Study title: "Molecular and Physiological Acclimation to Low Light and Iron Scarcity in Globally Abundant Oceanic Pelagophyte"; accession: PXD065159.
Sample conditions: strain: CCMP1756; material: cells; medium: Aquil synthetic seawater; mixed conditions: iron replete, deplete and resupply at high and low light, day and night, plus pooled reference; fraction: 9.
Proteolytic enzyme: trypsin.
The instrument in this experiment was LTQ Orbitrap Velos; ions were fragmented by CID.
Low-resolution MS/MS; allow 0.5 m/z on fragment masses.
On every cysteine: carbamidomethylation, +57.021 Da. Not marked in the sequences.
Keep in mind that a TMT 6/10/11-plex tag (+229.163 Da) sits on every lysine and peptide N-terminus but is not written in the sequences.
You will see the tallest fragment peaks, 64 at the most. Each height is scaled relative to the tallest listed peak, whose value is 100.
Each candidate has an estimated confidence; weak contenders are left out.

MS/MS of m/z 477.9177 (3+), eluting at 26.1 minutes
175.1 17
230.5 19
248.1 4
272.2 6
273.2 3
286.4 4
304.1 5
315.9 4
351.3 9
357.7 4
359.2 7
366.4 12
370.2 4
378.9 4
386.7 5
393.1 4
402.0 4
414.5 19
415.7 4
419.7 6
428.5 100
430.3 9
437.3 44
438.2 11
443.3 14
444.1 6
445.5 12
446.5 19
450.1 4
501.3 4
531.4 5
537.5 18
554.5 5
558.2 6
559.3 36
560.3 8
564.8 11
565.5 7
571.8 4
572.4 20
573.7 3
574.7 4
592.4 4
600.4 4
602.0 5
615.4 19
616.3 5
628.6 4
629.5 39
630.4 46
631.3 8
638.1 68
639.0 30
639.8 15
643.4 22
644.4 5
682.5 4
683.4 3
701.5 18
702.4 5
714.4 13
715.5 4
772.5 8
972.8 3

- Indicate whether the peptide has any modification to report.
  No, none to report.

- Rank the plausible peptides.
  EAEAAAAERER
Est. probability: 0.99

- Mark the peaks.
  175.1 y1, 304.1 y2, 366.4 y6 2+, 437.3 y8 2+, 537.5 y10 2+, 359.2 b1, 430.3 b2, 559.3 b3, 630.4 b4, 701.5 b5, 351.3 b5 2+, 772.5 b6, 564.8 b9 2+, 629.5 b10 2+, 443.3 y3-NH3, 643.4 y5-NH3, 714.4 y6-NH3, 560.3 b3 isotope, 631.3 b4 isotope, 644.4 y5-NH3 isotope, 702.4 b5 isotope, 715.5 y6-NH3 isotope

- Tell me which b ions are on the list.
  b1, b2, b3, b4, b5, b6, b9 and b10.

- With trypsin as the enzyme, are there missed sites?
  1 (after R9).

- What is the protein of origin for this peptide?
  Pyrrolo-quinoline quinone repeat domain-containing protein (PCAL00307_LOCUS15635, A0A7S4A1B3), residues 211 to 221; it is shared, with other genes numbering 1.

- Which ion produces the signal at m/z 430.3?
  Peak at m/z 430.3, assigned b2: the first 2 residues (EA), charge 1+.